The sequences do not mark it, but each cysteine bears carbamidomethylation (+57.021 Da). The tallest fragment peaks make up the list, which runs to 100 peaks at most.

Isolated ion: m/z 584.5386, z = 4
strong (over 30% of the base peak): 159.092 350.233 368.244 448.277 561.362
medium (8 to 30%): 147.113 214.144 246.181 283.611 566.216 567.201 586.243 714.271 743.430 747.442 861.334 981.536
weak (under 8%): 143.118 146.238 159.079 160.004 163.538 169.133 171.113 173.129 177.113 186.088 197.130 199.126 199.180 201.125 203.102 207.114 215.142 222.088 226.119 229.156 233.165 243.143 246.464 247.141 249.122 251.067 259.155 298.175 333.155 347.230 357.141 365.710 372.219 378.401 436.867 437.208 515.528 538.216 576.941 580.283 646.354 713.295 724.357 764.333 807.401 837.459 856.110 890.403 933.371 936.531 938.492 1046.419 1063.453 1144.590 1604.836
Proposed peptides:
#1 QGTCHFFANKYSFWLTTVK: 0.99
Mods: only the fixed ones
Molecular formula: C110H155N27O28S
Theoretical neutral mass: 2334.1256 Da
Precursor mass error: -0.1 ppm
Share of listed intensity explained: 48%
Cleavages seen: 11 of 18
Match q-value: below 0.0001
Measured neutral mass: 2334.125 Da
Order not fixed by the main ion series: Q1-G2, T3-F6, F7-N9, S12-F13
What each peak is: y(1) +K at 147.11; y(2) +V at 246.18; y(3) +T at 347.23; y(4) +T at 448.28; y(5) +L at 561.36; y(6) +W at 747.44; y(8) +SF at 981.54; y(9) +Y at 1144.59; y(13) at 1604.84; b(2) +QG at 186.09; b(9) at 1063.45; y(2)-NH3 at 229.16; y(6)-NH3^2+ at 365.71; b(5)-H2O at 566.22; b(5)-NH3 at 567.20; b(5)-H2O^2+ at 283.61; b(6)-H2O at 713.30; b(6)-NH3 at 714.27; b(6)-H2O^2+ at 357.14; b(7)-NH3 at 861.33; b(9)-NH3 at 1046.42; precursor-NH3^4+ at 580.28; int. TV-CO at 173.13; int. TV at 201.13; int. TT at 203.10; int. NK at 243.14; int. FAN at 333.16; imm W at 159.09

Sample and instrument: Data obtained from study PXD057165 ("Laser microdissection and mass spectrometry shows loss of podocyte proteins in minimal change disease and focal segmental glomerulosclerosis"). The origin of the sample is Homo sapiens. Recorded for this sample: material: kidney glomeruli (laser-microdissected, FFPE biopsy); clinical group: membranous nephropathy. The protease used was trypsin. Spectra were acquired on Q Exactive.